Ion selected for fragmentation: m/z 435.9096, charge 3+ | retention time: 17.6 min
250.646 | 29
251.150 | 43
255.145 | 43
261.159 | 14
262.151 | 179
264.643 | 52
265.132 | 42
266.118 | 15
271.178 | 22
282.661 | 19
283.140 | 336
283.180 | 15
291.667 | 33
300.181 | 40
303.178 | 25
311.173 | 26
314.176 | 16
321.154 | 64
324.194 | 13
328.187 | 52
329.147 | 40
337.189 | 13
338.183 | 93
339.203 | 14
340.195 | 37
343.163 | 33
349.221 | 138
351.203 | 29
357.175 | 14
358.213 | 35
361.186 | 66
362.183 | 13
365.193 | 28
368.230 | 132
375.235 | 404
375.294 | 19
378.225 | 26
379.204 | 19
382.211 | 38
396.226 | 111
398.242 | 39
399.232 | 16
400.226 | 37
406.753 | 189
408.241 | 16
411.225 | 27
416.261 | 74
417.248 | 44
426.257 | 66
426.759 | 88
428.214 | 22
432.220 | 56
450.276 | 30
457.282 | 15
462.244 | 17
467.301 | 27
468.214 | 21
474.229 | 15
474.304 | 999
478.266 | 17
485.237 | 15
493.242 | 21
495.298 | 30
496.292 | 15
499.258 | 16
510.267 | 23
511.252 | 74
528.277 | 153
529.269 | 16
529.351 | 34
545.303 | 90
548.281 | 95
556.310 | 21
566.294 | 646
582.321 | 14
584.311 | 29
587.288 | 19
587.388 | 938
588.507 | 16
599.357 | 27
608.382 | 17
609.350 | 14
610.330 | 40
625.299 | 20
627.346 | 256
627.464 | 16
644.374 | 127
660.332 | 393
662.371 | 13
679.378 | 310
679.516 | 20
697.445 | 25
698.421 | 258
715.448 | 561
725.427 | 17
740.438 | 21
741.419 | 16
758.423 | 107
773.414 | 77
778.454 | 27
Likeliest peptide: AKAEQVLEVYR
How sure: 0.99
Monoisotopic mass: 1304.7089 Da; Precursor error: -1.4 ppm; From protein: Glycosyl transferase, group 1 (MXAN_7441, Q1CVM7); Position in protein: 457-467; Protein's organism: Myxococcus xanthus; Observed mass: 1304.707 Da
Assigned peaks: 264.643 [b5++], 271.178 [b3+], 314.176 [b6++], 321.154 [y2-NH3+], 329.147 [internal AEQ], 338.183 [y2+], 340.195 [y5++], 357.175 [internal EQV], 382.211 [b4-H2O+], 400.226 [b4+], 428.214 [internal AEQV], 510.267 [b5-H2O+], 511.252 [b5-NH3+], 528.277 [b5+], 548.281 [y4-H2O+], 566.294 [y4+], 599.357 [a6+], 610.330 [b6-NH3+], 627.346 [b6+], 679.378 [y5+], 740.438 [b7+], 778.454 [y6+]
Likely also present: GPQIVLSR/2 at m/z 435.27, with 262.151 [y2+], 283.140 [b3+], 375.235 [y3+], 396.226 [b4+], 474.304 [y4+], 587.388 [y5+], 608.382 [b6+], 715.448 [y6+]

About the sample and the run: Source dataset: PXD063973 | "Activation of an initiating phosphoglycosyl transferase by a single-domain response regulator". The specimen is from Myxococcus xanthus DK 1622. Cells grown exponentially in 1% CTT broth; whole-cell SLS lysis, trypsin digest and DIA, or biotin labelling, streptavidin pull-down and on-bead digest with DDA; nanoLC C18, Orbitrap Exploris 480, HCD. Recorded for this sample: strain: DK1622 background; material: cells. Enzyme used for proteolysis: trypsin. MS/MS on Orbitrap Exploris 480, fragmentation by HCD.